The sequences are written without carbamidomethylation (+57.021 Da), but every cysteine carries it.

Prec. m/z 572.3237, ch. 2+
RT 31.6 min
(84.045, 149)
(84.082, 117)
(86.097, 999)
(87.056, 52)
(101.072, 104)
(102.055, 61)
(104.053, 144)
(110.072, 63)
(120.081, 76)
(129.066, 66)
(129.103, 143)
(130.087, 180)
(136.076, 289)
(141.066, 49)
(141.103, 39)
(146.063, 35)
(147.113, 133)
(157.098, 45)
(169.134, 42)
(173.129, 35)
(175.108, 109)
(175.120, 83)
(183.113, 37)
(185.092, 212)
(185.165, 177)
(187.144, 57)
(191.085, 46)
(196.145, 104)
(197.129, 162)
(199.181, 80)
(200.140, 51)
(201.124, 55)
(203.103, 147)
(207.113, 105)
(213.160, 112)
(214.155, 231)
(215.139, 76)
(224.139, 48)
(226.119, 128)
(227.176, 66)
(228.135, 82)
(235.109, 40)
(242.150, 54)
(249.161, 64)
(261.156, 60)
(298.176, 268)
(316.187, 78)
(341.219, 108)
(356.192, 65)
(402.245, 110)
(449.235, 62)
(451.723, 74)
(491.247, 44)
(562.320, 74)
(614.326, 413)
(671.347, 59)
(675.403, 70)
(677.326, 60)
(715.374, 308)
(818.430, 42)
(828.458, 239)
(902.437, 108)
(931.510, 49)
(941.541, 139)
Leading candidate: TTLLTPDQVR [almost certain]
PTMs: none; Error: +2.9 ppm; Cleavages seen: 6 of 9; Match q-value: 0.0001; Order taken from the database: P6-D7, Q8-V9
Annotated peaks:
| m/z | ion |
|---|---|
| 86.097 | imm L/I |
| 614.326 | y(5) |
| 715.374 | y(6) |
| 298.176 | b(3)-H2O |
| 828.458 | y(7) |
| 185.092 | b(2)-H2O |
| 197.129 | int TL-H2O |
| 84.045 | imm Q-NH3 |
| 203.103 | b(2) |
| 941.541 | y(8) |
| 402.245 | y(3) |
| 175.108 | a(2) |
| 101.072 | imm Q |
| 175.120 | y(1) |
| 228.135 | int QV |
| 199.181 | int LL-CO |
| 316.187 | b(3) |
| 215.139 | int TL |
| 227.176 | int LL |
| 187.144 | int TL-CO |
| 200.140 | int QV-CO |

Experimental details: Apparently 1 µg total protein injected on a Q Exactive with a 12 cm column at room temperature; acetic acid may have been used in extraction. The proteins were cleaved with trypsin. The peptide ions were fragmented by HCD.